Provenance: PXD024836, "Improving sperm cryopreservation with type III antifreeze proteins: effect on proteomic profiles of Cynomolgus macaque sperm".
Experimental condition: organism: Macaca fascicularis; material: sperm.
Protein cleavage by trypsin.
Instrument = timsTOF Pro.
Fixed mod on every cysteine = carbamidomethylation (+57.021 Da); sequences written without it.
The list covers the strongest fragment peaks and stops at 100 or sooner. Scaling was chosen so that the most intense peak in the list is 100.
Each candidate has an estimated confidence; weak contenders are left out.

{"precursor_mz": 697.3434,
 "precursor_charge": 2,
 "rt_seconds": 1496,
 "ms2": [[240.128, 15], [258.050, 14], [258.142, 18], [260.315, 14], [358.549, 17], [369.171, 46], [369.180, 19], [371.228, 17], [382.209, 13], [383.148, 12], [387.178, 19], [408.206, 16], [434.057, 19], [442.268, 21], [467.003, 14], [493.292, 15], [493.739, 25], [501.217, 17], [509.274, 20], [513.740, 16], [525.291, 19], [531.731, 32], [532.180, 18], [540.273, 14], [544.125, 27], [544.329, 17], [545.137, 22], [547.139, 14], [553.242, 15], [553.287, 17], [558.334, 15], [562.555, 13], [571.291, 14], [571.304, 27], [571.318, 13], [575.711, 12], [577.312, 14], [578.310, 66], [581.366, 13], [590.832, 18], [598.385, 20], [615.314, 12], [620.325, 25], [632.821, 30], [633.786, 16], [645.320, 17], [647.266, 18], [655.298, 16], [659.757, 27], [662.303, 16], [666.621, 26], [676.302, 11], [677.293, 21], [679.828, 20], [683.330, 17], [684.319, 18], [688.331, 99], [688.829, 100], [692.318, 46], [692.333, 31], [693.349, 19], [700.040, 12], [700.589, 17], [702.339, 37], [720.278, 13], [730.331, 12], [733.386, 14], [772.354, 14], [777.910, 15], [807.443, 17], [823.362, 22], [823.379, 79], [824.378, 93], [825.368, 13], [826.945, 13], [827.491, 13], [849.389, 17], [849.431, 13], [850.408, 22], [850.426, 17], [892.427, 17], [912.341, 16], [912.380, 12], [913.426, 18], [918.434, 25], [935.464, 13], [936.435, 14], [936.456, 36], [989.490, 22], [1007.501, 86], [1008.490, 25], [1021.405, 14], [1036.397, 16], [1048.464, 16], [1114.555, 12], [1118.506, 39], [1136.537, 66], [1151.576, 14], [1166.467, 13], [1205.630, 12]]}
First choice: EKEAIMDAVMTR 90%
Modified residues: none; Calculated mass: 1392.6741 Da; Precursor error: -1.3 ppm
Matched peaks: {"577.312": "y5", "692.333": "y6", "823.379": "y7", "936.456": "y8", "1007.501": "y9", "1136.537": "y10", "632.821": "y11++", "258.142": "b2", "387.178": "b3", "571.304": "b5", "702.339": "b6", "1118.506": "b10", "918.434": "y8-H2O", "989.490": "y9-H2O", "240.128": "b2-H2O", "369.180": "b3-H2O", "553.287": "b5-H2O", "688.331": "parent-H2O++", "688.829": "parent-NH3++"}